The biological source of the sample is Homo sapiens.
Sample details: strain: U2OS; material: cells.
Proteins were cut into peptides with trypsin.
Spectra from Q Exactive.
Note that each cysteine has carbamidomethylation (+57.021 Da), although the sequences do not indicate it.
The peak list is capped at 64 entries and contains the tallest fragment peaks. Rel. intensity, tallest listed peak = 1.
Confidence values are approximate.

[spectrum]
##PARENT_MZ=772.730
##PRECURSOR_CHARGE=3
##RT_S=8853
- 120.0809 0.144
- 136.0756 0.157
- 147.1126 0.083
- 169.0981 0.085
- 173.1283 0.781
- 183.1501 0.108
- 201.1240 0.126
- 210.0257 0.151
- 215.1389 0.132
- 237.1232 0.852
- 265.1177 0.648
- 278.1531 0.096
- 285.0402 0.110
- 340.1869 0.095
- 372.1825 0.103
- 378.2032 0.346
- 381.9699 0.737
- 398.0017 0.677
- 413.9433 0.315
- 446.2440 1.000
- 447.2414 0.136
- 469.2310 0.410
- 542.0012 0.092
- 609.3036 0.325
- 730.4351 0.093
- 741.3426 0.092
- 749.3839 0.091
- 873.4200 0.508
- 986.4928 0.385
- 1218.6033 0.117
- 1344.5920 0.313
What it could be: {"TYLVSGQPLEEIITYYPAMK": "probable"}
Share of listed intensity explained: 56%; Taxon: Homo sapiens; Neutral mass: 2315.168 Da
Assignments:
136.08: immonium Y
147.11: y(1)
169.10: PA internal
215.14: IT internal
237.12: a(2)
265.12: b(2)
278.15: y(2)
340.19: PLE internal
378.20: b(3)
446.24: y(4)
469.23: PLEE internal
609.30: y(5)
749.38: b(7)
873.42: y(7)
986.49: y(8)